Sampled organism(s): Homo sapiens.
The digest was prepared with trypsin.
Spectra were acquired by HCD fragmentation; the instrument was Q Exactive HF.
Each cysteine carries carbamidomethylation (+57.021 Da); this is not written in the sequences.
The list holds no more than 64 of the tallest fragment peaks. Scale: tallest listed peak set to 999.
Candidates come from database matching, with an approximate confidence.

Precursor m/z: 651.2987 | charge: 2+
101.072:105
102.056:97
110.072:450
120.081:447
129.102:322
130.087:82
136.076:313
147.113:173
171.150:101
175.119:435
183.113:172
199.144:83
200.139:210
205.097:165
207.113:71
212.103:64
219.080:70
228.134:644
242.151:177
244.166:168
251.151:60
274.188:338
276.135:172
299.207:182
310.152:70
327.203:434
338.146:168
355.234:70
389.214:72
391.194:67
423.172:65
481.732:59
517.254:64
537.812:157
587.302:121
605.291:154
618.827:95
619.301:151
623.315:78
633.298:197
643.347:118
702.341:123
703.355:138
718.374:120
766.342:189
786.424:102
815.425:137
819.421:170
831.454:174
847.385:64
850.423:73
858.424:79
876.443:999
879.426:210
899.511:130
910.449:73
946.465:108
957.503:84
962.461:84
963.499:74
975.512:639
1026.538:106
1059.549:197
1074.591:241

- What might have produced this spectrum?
  FGAM[Oxidation]LDM[Oxidation]LTDR
Confidence: very strong, 99%

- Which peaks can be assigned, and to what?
  120.08: imm F
175.12: y1
205.10: b2
276.14: b3
391.19: y3
423.17: b4
619.30: precursor-CH4SO(2+)
633.30: y5-H2O
702.34: y6-CH4SO
766.34: y6
815.43: y7-CH4SO
879.43: y7
962.46: y8-CH4SO

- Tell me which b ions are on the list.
  b2, b3 and b4.

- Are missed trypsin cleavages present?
  Missed cleavages: none.

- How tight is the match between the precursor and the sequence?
  The mass error is +2.8 ppm, as the calculated m/z is 651.2969.